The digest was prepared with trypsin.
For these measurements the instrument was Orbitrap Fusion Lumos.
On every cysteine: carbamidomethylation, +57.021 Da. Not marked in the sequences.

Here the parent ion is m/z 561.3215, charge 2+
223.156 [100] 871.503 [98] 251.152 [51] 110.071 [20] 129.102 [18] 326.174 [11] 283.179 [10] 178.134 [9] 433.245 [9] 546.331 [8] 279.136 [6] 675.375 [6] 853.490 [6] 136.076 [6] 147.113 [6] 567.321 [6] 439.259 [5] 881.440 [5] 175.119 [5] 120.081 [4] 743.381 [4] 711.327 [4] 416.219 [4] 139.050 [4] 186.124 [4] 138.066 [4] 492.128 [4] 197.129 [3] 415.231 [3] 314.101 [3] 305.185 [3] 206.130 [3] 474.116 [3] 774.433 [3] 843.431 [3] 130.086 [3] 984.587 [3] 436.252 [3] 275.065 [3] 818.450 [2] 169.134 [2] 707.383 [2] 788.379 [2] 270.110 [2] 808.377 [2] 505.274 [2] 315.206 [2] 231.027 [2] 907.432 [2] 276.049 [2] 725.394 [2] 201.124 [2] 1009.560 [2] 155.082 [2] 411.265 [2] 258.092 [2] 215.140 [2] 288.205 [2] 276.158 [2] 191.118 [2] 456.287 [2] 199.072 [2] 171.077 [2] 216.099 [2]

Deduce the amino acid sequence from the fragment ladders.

At charge 2+, a precursor m/z of 561.3215 gives a neutral mass of 1120.628 Da.

The y series goes from the C-terminus, and its starting value is water plus a proton (19.018):
y1 147.113: +128.095 = K
y3 305.185: +158.072 = a gap consistent with A + S, or G + T
y4 433.245: +128.060 = Q
y5 546.331: +113.086 = L/I
y6 675.375: +129.044 = E
y7 774.433: +99.058 = V
y8 871.503: +97.070 = P
y9 984.587: +113.084 = L/I
Mass difference, last y ion to MH+: 137.05 = H

These singly charged ions give only part of the sequence: HLPVELQ[gap 158.072]K. Any L could be I.

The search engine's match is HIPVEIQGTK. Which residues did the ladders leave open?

GT weighs 158.069, for the gap of 158.072.
Total: 1120.624 Da calculated, 1120.628 Da from the precursor.

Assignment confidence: 99%
Fragment ions: a2 (223.16), y8 (871.50), b2 (251.15), imm(H) (110.07), y1-H2O (129.10), internal-PVE (326.17), y4 (433.25), y5 (546.33), y6 (675.38), y8-H2O (853.49), y1 (147.11), internal-PVEIQ (567.32), internal-IPVE (439.26), y4-NH3 (416.22), internal-PV (197.13), y4-H2O (415.23), y3 (305.19), y7 (774.43), y1-NH3 (130.09), y9 (984.59), y8 2+ (436.25), internal-PV-CO (169.13)